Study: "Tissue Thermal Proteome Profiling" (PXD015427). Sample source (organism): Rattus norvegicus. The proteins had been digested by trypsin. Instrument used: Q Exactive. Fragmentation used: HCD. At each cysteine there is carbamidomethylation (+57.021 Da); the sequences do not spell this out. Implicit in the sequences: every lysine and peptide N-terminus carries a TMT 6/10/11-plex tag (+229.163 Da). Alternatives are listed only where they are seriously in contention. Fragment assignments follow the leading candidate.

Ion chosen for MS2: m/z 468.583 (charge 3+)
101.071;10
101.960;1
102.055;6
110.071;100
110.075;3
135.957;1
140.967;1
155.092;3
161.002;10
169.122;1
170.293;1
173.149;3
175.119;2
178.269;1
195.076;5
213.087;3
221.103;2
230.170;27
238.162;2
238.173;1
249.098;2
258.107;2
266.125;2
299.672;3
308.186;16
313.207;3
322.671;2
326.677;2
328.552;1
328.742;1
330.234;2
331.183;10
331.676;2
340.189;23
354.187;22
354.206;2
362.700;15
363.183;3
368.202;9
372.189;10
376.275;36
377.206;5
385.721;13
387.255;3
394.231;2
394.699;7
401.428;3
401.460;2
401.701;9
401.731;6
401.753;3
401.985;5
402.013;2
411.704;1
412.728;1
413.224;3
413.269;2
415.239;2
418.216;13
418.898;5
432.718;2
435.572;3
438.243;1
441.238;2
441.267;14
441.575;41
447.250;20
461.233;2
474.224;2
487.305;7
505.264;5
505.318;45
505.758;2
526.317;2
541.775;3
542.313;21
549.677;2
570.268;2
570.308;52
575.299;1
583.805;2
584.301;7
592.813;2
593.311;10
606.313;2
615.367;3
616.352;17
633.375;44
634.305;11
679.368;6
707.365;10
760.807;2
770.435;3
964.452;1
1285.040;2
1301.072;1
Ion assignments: 376.275 is y1 +K | 505.318 is y2 +E | 633.375 is y3 +Q | 770.435 is y4 +H | 385.721 is y4^2 | 377.206 is b1 +M[+15.9949] | 505.264 is b2 +Q | 634.305 is b3 +E | 487.305 is y2-H2O | 615.367 is y3-H2O | 616.352 is y3-NH3 | 308.186 is y3-H2O^2 | 441.238 is y5-H2O^2 | 505.758 is y6-NH3^2 | 441.267 is b2-CH4SO | 570.308 is b3-CH4SO | 707.365 is b4-CH4SO | 606.313 is a3 | 447.250 is p-CH4SO^3 | 101.071 is imm Q | 102.055 is imm E | 110.071 is imm H | 230.170 is tag ion
Match: M[+15.9949]QEHQEK
Confidence: confident
Chemical formula: C53[13C]8H100N14[15N]2O19S; Backbone bonds with an ion: 6 of 6; Precursor neutral mass: 1402.727 Da; Order not shown by the fragments: none